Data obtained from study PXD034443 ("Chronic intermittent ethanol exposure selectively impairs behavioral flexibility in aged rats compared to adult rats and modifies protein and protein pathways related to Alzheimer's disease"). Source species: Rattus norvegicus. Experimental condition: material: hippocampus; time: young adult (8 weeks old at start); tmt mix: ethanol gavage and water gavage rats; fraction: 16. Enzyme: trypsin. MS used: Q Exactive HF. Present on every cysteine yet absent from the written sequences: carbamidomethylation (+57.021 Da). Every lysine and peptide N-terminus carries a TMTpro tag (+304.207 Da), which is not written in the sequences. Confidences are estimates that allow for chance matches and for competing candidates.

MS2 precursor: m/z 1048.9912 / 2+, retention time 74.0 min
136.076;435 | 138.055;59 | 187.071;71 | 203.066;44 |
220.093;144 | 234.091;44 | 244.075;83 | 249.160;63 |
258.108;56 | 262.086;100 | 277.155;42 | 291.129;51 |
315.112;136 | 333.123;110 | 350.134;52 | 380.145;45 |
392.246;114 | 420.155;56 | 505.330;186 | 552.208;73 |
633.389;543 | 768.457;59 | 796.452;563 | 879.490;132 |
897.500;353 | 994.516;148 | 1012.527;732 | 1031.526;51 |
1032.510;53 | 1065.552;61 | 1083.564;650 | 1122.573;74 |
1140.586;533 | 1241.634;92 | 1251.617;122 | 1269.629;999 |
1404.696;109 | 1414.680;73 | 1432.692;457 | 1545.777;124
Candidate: SIQYTDAGEYICTASN
Certainty: almost certain, 99%
Mods: only the fixed ones
Precursor error: -0.7 ppm
Intensity explained: 98%
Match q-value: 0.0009
Protein's organism: Rattus norvegicus
Assignments: 220.09: y2, 291.13: y3, 552.21: y5, 392.25: b1, 505.33: b2, 633.39: b3, 796.45: b4, 897.50: b5, 1012.53: b6, 1083.56: b7, 1140.59: b8, 1269.63: b9, 1432.69: b10, 1545.78: b11, 203.07: y2-NH3, 879.49: b5-H2O, 994.52: b6-H2O, 1065.55: b7-H2O, 1122.57: b8-H2O, 1251.62: b9-H2O, 1414.68: b10-H2O, 768.46: a4, 1241.63: a9, 1404.70: a10, 187.07: int. DA, 234.09: int. CT-CO, 244.08: int. CT-H2O, 249.16: int. YI-CO, 258.11: int. AGE, 262.09: int. CT, 277.16: int. YI, 315.11: int. CTA-H2O, 333.12: int. CTA, 350.13: int. GEY, 380.15: int. YTD, 420.16: int. CTAS, 136.08: Y immonium